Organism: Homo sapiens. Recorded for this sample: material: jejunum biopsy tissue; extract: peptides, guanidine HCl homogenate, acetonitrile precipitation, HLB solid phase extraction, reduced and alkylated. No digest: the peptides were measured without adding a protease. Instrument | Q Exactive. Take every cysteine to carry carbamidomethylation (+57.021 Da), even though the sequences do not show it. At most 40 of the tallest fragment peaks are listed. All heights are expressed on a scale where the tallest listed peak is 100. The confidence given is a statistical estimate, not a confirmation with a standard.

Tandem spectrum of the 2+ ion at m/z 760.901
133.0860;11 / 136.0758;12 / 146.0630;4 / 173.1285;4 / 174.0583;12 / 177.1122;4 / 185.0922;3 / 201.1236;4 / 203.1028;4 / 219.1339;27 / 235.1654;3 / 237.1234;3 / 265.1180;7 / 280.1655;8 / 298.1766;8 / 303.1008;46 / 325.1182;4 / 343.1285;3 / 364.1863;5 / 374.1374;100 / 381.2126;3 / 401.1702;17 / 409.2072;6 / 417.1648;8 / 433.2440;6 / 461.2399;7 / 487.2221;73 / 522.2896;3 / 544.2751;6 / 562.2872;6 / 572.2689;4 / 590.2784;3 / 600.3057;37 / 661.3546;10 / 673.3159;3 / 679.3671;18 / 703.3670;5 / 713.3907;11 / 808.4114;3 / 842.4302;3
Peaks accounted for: {"219.1339": "y2+ +TV", "679.3671": "y6+", "808.4114": "y7+ +E", "174.0583": "b1+ +(ac)-M", "303.1008": "b2+ +E", "374.1374": "b3+ +A", "487.2221": "b4+ +L", "600.3057": "b5+ +I", "713.3907": "b6+ +L", "842.4302": "b7+ +E", "201.1236": "y2-H2O+", "364.1863": "y3-H2O+", "661.3546": "y6-H2O+", "146.0630": "a1+", "185.0922": "int(PS)", "237.1234": "int(YT-CO)", "265.1180": "int(YT)", "280.1655": "int(PSL-H2O)", "298.1766": "int(PSL)", "461.2399": "int(PSLY)", "562.2872": "int(PSLYT)", "136.0758": "imm. Y"}
Interpretation: (ac)-MEALILEPSLYTV
P(correct): 0.99
Monoisotopic mass: 1519.7844 Da; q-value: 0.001; Species: Homo sapiens; Order not shown by the fragments: P8-Y11, T12-V13